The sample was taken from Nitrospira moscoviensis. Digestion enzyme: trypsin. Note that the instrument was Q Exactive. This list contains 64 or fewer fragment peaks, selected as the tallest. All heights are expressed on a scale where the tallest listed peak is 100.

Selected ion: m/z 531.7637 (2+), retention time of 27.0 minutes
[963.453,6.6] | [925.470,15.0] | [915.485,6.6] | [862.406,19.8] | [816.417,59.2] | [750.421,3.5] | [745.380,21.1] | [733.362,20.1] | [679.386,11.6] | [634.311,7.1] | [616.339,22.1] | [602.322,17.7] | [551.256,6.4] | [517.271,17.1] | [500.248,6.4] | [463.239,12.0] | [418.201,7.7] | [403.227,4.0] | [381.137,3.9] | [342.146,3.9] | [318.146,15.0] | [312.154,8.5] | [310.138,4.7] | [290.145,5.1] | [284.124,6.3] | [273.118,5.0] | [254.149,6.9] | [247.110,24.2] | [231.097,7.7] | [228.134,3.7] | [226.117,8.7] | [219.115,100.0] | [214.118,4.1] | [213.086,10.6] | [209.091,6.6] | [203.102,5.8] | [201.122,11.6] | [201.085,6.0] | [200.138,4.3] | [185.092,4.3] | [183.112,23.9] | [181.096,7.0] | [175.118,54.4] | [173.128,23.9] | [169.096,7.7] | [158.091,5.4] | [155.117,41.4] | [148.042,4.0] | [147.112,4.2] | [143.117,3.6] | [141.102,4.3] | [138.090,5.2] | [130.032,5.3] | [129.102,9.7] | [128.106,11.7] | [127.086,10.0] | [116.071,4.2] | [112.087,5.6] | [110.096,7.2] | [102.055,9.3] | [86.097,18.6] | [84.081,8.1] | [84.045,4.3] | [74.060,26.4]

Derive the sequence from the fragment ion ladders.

Precursor m/z 531.7637, charge 2+, neutral mass 1061.513 Da.

Series: y; read from: C-terminus; start: water plus a proton (19.018):
y1 175.118: +156.100 = R
y2 290.145: +115.027 = D
y3 403.227: +113.082 = L/I
y4 517.271: +114.044 = N
y5 616.339: +99.068 = V
y6 745.380: +129.041 = E
y7 816.417: +71.037 = A
y8 915.485: +99.068 = V
Between the last y ion and the whole peptide (MH+): 147.04 = M(+15.99)

b series from the N-terminal end, starting value H+ (1.007):
b2 247.110: +246.103 = a gap that fits M(+15.99) + V (order open)
b3 318.146: +71.036 = A

matched_peptide = M[+15.9949]VAEVNIDR; calculated_mass = 1061.518 Da. Caveat: nothing in these steps tells L from I.

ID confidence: secure
Identified fragments: 84.045 is immonium E-H2O, 86.097 is immonium L/I, 102.055 is immonium E, 112.087 is immonium R-NH3, 158.091 is y1-NH3, 175.118 is y1, 183.112 is b2-CH4SO, 200.138 is int. NI-CO, 201.085 is int. AE, 214.118 is int. VN, 219.115 is a2, 228.134 is int. NI, 247.110 is b2, 254.149 is b3-CH4SO, 273.118 is y2-NH3, 290.145 is y2, 318.146 is b3, 403.227 is y3, 500.248 is y4-NH3, 517.271 is y4, 616.339 is y5, 745.380 is y6, 816.417 is y7, 915.485 is y8